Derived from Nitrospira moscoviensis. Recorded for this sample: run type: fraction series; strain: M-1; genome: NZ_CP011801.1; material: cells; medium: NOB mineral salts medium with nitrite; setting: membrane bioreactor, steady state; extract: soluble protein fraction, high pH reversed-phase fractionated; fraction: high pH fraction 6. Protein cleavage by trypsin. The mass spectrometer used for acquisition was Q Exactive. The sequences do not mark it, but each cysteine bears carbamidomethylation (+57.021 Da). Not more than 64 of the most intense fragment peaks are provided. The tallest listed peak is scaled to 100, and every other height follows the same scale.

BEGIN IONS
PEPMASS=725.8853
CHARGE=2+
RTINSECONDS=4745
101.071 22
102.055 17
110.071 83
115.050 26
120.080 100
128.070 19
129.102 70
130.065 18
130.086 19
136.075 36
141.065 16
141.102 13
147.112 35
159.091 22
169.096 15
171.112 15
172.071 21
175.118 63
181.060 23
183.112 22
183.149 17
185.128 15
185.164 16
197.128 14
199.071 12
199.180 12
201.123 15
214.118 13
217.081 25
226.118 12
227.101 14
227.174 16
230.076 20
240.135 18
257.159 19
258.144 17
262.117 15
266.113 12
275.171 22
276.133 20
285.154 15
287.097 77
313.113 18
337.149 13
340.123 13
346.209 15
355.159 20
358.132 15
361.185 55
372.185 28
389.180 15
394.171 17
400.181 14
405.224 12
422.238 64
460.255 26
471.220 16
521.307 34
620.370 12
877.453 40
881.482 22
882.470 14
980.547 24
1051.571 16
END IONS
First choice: GGGDLAVNFVVFQK - 0.99
PTMs: none
Elemental formula: C67H103N17O19
Mass error: -3.8 ppm
Matched intensity: 49%
Backbone bonds with an ion: 11 of 13
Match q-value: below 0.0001
Peaks accounted for:
mz,ion
147.112,y1
275.171,y2
422.238,y3
521.307,y4
620.370,y5
881.482,y7
980.547,y8
115.050,b2
172.071,b3
287.097,b4
400.181,b5
471.220,b6
129.102,y1-H2O
130.086,y1-NH3
257.159,y2-H2O
258.144,y2-NH3
372.185,a5
230.076,GGD internal
285.154,AVN internal
346.209,FVV internal
361.185,VNF internal
460.255,VNFV internal
101.071,imm(Q)
120.080,imm(F)